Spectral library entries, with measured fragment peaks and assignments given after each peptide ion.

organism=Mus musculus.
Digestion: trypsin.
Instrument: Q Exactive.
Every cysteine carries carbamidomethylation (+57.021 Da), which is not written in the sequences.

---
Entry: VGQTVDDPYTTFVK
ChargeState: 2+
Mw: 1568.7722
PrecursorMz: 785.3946
Mz: [101.072, 110.072, 117.122, 120.081, 129.103, 129.140, 130.087, 133.087, 136.076, 141.102, 147.113, 173.129, 186.089, 212.103, 233.130, 233.165, 235.221, 246.181, 249.122, 269.126, 285.157, 287.138, 308.154, 310.105, 344.164, 347.242, 349.231, 362.172, 368.194, 383.203, 386.204, 393.249, 400.227, 449.203, 466.452, 494.296, 675.342, 855.465, 1085.500]
abundance: [488, 62, 62, 583, 294, 67, 97, 94, 425, 66, 271, 68, 104, 92, 101, 141, 73, 117, 76, 132, 172, 79, 78, 91, 116, 108, 360, 99, 362, 97, 108, 143, 162, 114, 79, 179, 170, 1000, 493]
annotation: ["immonium Q", null, null, "immonium F", "a2", null, "y1-17", null, "immonium Y", null, "y1", null, "int. GQ", null, null, null, null, "y2", "int. TF", null, "b3", null, null, null, null, null, null, "int. PYT", "b4-18", null, "b4", "y3", null, null, null, "y4", null, "y7", "y9"]
Match probability: 0.99